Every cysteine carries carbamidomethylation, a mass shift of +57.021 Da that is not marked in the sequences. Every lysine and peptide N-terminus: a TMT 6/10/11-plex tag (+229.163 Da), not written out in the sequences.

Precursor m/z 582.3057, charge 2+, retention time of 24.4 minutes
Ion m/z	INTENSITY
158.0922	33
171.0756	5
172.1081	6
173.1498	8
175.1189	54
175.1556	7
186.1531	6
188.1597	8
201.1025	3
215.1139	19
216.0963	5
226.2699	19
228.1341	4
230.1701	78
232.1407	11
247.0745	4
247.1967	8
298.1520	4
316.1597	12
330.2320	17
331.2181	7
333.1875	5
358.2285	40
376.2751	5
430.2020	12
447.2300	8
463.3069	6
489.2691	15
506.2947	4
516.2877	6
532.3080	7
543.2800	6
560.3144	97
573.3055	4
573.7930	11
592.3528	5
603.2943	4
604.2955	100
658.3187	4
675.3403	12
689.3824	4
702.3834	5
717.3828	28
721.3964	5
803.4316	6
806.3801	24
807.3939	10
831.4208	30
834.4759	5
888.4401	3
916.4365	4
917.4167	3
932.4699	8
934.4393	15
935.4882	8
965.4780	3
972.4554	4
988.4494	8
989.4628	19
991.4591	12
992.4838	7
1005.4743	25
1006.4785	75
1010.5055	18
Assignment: QMDLNTGR
Confidence in the match: very high, 99%
PTMs: only the fixed ones; Chemical formula: C44[13C]4H83N14[15N]O16S; Precursor error: +0.1 ppm; Matched intensity: 65%; Cleavages seen: 7 of 7; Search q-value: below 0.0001; Residues whose order the peaks leave open: none
Matched peaks: b3 = 604.2955; y5 = 560.3144; intact tag = 230.1701; y1 = 175.1189; b1 = 358.2285; y1-17 = 158.0922; b5 = 831.4208; b4 = 717.3828; y7 = 806.3801; y2-17 = 215.1139; a1 = 330.2320; b2 = 489.2691; y4-17 = 430.2020; y3-17 = 316.1597; y6 = 675.3403; y2 = 232.1407; precursor-17(2+) = 573.7930; b6 = 932.4699; y4 = 447.2300; a5 = 803.4316; int NT = 216.0963; y3 = 333.1875; int MD = 247.0745; precursor-18(2+) = 573.3055; a4 = 689.3824; y6-17 = 658.3187; int LN = 228.1341; b7-17 = 972.4554

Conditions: Sample organism: Homo sapiens. Sample conditions: strain: SaOS-2; material: osteosarcoma cells; tmt mix: MST4 overexpression and empty vector control, three replicates each. Protein cleavage by trypsin. Tandem mass spectra were obtained on Orbitrap Fusion by means of HCD fragmentation.